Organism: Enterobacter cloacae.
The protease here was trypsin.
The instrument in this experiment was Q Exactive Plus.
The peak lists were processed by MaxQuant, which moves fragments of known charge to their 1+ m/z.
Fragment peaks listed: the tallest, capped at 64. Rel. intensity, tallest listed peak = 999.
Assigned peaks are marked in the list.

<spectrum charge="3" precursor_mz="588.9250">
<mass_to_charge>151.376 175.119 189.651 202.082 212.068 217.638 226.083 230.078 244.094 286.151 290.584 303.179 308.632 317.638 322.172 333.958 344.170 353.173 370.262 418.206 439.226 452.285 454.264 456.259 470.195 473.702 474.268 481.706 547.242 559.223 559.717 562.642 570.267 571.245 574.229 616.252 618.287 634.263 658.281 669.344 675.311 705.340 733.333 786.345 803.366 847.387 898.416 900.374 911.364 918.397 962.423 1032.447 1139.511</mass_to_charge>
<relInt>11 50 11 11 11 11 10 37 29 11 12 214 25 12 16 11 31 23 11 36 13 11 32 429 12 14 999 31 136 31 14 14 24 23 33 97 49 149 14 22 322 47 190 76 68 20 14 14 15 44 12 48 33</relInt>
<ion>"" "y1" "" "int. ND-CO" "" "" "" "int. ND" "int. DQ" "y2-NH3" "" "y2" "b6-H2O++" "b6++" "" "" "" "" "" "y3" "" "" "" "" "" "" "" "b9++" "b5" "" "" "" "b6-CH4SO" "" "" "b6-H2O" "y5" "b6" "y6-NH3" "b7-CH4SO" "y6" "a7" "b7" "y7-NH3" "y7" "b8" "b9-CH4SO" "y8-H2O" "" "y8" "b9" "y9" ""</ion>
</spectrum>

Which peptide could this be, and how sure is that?
* M[+15.9949]RGGESVNDQGAEDQR 99%